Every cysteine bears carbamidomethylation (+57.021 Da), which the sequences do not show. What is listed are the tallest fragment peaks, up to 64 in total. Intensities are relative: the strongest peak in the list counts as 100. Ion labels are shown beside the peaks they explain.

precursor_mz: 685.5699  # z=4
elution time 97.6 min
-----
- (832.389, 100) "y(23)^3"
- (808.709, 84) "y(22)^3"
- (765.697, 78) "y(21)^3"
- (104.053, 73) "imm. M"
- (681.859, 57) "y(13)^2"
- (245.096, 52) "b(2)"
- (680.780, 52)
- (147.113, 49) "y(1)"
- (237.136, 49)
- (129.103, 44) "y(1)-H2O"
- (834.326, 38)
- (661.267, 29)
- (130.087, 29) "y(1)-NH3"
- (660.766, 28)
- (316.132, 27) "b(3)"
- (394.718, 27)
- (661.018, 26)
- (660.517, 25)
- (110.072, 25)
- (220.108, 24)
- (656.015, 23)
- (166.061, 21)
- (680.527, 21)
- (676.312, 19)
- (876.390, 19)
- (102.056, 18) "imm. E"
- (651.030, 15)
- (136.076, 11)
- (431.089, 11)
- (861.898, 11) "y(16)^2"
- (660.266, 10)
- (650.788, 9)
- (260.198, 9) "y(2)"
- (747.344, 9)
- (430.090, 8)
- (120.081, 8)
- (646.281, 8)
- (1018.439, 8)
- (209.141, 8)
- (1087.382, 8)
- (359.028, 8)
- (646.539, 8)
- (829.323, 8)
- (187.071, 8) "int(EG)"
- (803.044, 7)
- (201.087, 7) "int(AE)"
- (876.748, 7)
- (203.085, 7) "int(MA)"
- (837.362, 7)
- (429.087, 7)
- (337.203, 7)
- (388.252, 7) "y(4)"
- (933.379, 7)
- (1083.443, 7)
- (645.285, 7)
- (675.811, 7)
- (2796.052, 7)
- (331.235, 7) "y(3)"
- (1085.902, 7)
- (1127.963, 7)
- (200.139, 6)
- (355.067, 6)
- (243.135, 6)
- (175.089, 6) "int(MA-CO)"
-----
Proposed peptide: (+42.01)-AMAEGERTECAEPPRDEPPADGALK (prob. 90%)
Mass error: +8.4 ppm
Explained intensity: 50%
Bonds covered: 9 of 24
Protein's organism: Homo sapiens
Residues the ladder does not order: A1-M2, G5-E9, C10-E12, P13-D21

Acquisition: The sample material stems from Homo sapiens. Recorded for this sample: material: colorectal tissue, microdissected cells (FFPE); clinical group: adenoma. Peptides were generated by digestion with trypsin. Fragmentation technique: HCD.